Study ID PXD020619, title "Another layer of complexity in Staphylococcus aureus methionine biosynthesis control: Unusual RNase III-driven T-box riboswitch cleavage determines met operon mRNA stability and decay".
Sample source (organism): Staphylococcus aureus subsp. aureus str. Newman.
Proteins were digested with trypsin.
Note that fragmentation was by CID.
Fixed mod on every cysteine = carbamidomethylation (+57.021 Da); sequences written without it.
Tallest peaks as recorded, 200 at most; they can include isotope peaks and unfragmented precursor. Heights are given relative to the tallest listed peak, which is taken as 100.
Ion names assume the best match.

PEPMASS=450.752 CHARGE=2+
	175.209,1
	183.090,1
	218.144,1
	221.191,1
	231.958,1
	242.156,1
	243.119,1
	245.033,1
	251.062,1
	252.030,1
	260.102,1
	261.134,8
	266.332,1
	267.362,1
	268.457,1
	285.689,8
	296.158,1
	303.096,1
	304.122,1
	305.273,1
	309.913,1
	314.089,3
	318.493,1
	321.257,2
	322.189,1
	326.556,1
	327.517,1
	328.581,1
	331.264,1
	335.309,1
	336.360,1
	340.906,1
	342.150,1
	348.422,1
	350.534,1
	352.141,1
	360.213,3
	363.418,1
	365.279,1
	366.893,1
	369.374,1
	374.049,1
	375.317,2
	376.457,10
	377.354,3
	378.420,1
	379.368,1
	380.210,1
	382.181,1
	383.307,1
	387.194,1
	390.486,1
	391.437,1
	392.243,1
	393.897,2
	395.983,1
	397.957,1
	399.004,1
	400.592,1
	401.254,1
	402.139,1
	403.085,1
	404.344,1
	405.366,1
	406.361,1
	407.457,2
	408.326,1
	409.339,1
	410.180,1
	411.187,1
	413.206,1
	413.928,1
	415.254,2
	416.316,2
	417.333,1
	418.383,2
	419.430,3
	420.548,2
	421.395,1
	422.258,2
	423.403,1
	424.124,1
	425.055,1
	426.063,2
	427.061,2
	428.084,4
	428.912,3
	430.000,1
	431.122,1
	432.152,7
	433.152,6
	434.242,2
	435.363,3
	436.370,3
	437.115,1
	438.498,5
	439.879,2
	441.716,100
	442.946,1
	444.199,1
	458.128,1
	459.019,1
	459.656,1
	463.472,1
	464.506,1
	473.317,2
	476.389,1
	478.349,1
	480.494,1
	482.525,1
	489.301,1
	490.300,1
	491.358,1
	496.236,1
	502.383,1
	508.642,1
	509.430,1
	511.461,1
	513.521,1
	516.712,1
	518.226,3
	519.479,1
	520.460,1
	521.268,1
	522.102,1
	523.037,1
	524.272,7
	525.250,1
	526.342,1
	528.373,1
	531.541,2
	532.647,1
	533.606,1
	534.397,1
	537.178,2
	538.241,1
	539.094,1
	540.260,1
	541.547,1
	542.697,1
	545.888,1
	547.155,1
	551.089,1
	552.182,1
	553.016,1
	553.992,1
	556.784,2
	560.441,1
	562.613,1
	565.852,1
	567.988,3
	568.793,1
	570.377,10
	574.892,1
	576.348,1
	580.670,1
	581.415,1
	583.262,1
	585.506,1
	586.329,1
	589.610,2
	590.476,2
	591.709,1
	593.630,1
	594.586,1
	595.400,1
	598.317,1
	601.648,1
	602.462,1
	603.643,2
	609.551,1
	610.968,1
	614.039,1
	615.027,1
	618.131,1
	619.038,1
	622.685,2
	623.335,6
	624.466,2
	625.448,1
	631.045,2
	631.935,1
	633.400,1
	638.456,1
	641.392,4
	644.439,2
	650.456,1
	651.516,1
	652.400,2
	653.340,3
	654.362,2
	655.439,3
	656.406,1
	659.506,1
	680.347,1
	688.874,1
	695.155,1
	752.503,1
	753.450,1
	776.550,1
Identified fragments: y4 360.213 | y5 473.317 | y6 570.377 | y6(2+) 285.689 | y7 641.392 | b2 260.102 | b4-18 410.180 | b4-17 411.187 | b5-17 524.272 | b6-17 623.335 | b7-17 680.347
Leading candidate: QMAPIVGGK, 75%; or something else, 25%
Measured neutral mass: 899.489 Da